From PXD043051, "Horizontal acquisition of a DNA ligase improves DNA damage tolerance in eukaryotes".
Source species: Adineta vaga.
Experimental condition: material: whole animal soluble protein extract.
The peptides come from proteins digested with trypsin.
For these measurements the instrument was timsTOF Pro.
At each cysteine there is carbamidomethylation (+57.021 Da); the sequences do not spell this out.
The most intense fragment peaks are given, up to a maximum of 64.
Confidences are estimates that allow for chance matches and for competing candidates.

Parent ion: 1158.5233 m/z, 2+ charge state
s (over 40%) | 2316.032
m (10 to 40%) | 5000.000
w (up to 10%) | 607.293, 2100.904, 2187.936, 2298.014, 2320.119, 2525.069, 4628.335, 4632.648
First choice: KSPMYPGASEDNDEFAESTLK (prob. 60%)
Observed mass: 2315.032 Da
Assignments: 2100.904 y19+ | 2187.936 y20+ | 607.293 b5+ | 2316.032 prec+